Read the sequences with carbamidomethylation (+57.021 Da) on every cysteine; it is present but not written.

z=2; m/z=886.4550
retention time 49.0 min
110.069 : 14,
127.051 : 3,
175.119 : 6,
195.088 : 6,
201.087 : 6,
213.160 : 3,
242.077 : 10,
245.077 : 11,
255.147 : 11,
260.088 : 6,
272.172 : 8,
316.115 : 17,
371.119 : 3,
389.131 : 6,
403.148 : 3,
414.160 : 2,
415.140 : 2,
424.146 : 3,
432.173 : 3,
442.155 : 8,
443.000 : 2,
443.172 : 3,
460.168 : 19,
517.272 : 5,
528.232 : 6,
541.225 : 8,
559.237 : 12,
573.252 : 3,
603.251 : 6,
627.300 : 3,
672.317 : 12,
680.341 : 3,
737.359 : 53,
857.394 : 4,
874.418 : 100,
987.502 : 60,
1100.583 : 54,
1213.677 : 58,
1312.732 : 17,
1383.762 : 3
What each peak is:
874.418 y8
987.502 y9
1213.677 y11
1100.583 y10
737.359 y7
460.168 b5
1312.732 y12
316.115 internal-DEA
110.069 imm. H
559.237 b6
672.317 b7
255.147 y2-17
245.077 internal-DE
242.077 b3-18
541.225 b6-18
442.155 b5-18
272.172 y2
175.119 y1
389.131 b4
201.087 internal-EA
260.088 b3
195.088 internal-HG
517.272 y5
857.394 y8-17
213.160 internal-VL
680.341 y6
432.173 a5
403.148 internal-SDEA
371.119 b4-18
127.051 b2-18
Suggested sequence: GSDEAVLLIHGYTGSPR
P(correct): 0.99
Modifications: none; Calculated monoisotopic mass: 1770.8901 Da; Precursor mass error: +3.0 ppm; Explained intensity: 94%; Backbone bonds with an ion: 12 of 16; From protein: Alpha/beta fold hydrolase (FUT82_12860, A0A0B7GWZ7); Position in protein: 21-37; Order not shown by the fragments: G1-D3, T13-S15

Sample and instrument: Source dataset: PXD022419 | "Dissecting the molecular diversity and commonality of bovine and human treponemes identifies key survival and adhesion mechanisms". Experimental condition: material: cell pellet. Protein digestion was performed with trypsin. The spectra were recorded on Q Exactive.